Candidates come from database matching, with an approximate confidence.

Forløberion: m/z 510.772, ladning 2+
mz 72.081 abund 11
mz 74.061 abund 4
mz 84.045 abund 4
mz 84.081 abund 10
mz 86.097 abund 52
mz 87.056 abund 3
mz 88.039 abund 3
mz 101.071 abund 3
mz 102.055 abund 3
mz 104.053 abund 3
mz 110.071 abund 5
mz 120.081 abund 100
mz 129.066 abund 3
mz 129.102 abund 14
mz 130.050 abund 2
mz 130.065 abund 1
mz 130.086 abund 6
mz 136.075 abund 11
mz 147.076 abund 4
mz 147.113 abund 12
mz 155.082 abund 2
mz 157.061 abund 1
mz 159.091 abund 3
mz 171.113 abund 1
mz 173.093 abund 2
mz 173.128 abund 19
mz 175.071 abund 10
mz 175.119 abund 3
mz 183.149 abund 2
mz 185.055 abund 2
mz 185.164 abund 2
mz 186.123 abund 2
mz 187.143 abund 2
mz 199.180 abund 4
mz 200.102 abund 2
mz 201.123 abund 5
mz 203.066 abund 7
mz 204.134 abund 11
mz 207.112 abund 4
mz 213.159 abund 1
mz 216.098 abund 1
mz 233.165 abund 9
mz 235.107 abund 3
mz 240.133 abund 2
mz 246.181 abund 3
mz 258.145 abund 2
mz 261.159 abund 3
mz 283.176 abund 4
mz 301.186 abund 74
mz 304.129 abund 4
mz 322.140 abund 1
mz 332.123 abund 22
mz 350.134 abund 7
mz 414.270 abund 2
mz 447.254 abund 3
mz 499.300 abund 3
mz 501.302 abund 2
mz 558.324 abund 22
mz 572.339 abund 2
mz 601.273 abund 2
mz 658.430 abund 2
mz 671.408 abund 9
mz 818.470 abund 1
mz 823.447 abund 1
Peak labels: y1 +K 147.113, y2 +G 204.134, y3 +P 301.186, y4 +I 414.270, y5 +S 501.302, y6 +G 558.324, y7 +L 671.408, y8 +F 818.470, b2 +DS 203.066, b3 +F 350.134, y1-18 129.102, y1-17 130.086, y2-18 186.123, y3-18 283.176, b2-18 185.055, b3-18 332.123, a1 88.039, a2 175.071, a3 322.140, int(PG) 155.082, int(LG) 171.113, int(SI-28) 173.128, int(SI) 201.123, int(SF-28) 207.112, int(FL-28) 233.165, int(SF) 235.107, int(LGS-18) 240.133, int(LGS) 258.145, int(FL) 261.159, imm. K-17 84.081, imm. L/I 86.097, imm. F 120.081
ID: DSFLGSIPGK (confidence 99%)
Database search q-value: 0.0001
Precursor neutral mass: 1019.529 Da
Stretches of unproven order: D1-S2

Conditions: The study covers Homo sapiens and Mus musculus. enzyme=trypsin. Measured on Q Exactive.